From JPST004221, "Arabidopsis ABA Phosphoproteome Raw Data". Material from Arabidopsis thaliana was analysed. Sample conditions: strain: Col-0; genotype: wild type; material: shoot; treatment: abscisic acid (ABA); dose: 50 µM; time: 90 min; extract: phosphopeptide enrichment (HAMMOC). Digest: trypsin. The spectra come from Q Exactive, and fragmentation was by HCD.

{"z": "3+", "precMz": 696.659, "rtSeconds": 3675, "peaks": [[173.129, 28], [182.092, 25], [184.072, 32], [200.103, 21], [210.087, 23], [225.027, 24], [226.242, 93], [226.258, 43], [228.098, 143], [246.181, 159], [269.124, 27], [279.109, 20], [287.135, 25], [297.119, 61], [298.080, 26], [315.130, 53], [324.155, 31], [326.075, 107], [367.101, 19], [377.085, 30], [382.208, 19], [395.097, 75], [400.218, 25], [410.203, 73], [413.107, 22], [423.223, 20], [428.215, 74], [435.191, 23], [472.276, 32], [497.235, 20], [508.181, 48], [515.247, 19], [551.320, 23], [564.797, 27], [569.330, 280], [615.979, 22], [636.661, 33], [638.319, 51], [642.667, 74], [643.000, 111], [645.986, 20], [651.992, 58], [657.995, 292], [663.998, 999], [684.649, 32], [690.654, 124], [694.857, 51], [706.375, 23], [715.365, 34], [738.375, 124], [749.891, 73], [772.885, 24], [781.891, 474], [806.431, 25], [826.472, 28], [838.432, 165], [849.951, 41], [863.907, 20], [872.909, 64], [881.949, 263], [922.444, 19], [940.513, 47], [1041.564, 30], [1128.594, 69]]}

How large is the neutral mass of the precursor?
Neutral mass: 2086.955 Da; formula: (m/z − 1.00728) × 3.

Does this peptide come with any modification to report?
Yes, record phosphorylation on S1 and oxidation on M9.

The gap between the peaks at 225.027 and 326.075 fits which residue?
The peaks are 101.048 apart, matching threonine (T) with residue mass 101.048.

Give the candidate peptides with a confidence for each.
{"S(+79.97)GTSLSSLM(+15.99)STNEKPPEVK": "probable, 95%"}

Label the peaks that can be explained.
664.00 is p-H3PO4+++; 781.89 is y14++; 569.33 is y5; 881.95 is y16++; 838.43 is y15++; 246.18 is y2; 228.10 is b3-H3PO4; 690.65 is p-H2O+++; 738.38 is y13++; 326.08 is b3; 395.10 is b4-H2O; 428.22 is b5-H3PO4; 749.89 is y14-CH4SO++; 1128.59 is y10; 872.91 is b17-H3PO4++; 315.13 is b4-H3PO4; 694.86 is y12++; 638.32 is y11++; 508.18 is b5-H2O; 940.51 is y8; 849.95 is y16-CH4SO++; 715.37 is b8-H3PO4; 472.28 is y4; 324.16 is int. PPE; 1041.56 is y9; 826.47 is y7; 564.80 is y10++; 298.08 is a3; 806.43 is y15-CH4SO++; 225.03 is b2; 772.89 is y14-H2O++; 551.32 is y5-H2O; 706.38 is y13-CH4SO++; 435.19 is int. SSLM(+15.99); 413.11 is b4; 423.22 is int. PPEV; 922.44 is b18-H3PO4++; 515.25 is b6-H3PO4

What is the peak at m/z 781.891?
The peak at m/z 781.891 is y14++: the last 14 residues (SSLMSTNEKPPEVK), charge 2+.